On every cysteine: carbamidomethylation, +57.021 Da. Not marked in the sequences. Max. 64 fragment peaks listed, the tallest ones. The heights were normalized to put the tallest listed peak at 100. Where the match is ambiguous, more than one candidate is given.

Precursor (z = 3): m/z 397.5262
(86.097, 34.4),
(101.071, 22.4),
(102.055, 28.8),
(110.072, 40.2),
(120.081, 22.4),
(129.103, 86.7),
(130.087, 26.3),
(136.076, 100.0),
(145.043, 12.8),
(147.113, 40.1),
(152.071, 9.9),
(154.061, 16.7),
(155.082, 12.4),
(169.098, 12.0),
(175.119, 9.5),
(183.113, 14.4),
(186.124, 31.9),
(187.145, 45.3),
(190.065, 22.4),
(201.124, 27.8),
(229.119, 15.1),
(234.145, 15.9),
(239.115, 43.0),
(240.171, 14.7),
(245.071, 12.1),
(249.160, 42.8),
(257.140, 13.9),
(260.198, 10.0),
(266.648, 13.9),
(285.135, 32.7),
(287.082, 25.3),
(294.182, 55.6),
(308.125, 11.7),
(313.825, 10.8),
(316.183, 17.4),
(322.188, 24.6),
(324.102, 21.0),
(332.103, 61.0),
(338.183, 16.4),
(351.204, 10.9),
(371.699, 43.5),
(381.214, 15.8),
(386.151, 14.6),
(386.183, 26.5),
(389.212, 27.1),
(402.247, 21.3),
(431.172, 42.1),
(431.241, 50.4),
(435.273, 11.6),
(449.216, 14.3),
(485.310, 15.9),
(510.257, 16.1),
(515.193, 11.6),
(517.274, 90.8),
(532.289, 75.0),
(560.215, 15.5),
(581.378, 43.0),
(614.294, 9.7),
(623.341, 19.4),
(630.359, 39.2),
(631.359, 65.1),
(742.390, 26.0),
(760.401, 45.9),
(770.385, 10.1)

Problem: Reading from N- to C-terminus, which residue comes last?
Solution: The residue is lysine (K).

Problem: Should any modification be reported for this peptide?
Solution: Yes, as follows: acetylation on the N-terminus.

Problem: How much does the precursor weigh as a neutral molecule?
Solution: Taking the proton mass 1.00728 off the m/z and then multiplying by 3 gives 1189.557 Da.

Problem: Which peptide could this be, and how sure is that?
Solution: (ac)-DYKYEVGFK (prob. 90%)

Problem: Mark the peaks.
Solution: 102.055 -> E immonium, 120.081 -> F immonium, 129.103 -> y1-H2O, 130.087 -> y1-NH3, 136.076 -> Y immonium, 147.113 -> y1, 294.182 -> y2, 351.204 -> y3, 371.699 -> y6++, 449.216 -> b3, 517.274 -> y8++, 742.390 -> y6

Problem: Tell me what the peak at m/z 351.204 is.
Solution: m/z 351.204 corresponds to y3, i.e. the last 3 residues (GFK), charge 1+.

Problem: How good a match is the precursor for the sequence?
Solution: Theory gives m/z 397.5291; the error is then -7.4 ppm.

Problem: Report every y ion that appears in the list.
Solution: y1, y2, y3, y6 and y8.